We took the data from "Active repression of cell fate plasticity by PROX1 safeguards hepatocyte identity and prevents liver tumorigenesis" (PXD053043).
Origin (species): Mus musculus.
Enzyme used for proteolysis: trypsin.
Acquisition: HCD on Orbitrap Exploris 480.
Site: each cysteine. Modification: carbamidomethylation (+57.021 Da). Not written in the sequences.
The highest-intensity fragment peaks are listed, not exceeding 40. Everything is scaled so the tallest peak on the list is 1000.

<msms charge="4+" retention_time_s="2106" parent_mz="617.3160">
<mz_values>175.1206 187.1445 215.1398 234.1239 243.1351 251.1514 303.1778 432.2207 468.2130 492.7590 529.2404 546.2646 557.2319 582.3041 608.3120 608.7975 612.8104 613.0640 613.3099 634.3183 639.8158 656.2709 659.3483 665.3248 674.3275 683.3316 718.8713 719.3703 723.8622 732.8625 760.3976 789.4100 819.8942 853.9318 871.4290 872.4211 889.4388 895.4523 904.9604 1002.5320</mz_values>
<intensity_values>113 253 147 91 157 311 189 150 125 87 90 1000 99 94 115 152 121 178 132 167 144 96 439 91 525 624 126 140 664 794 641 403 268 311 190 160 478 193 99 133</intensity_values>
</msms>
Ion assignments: y1 +R = 175.1206; y2 +Q = 303.1778; y3 +E = 432.2207; y4 +N = 546.2646; y5 +L = 659.3483; y6 +T = 760.3976; y7 +E = 889.4388; y8 +L = 1002.5320; b2 +IH = 251.1514; b10++ = 582.3041; b11++ +N(deam) = 639.8158; b12++ +S = 683.3316; b13++ +V = 732.8625; b14++ +L = 789.4100; b15++ +E = 853.9318; y4-NH3 = 529.2404; y7-H2O = 871.4290; y7-NH3 = 872.4211; y8-H2O++ = 492.7590; b12-H2O++ = 674.3275; b13-H2O++ = 723.8622; b16-H2O++ = 895.4523; precursor-H2O++++ = 612.8104; precursor-NH3++++ = 613.0640; internal TL-CO = 187.1445; internal TL = 215.1398; internal LE = 243.1351; precursor-NH3++++ iso1 = 613.3099
Best match: IHSINLHNFSN(deam)SVLETLNEQR
Est. probability: 60%
Close rivals: IHSINLHN(deam)FSNSVLETLNEQR (confidence 20%); IHSIN(deam)LHNFSNSVLETLNEQR (confidence 15%)
These differ only in where the modification sits.
Organism: Mus musculus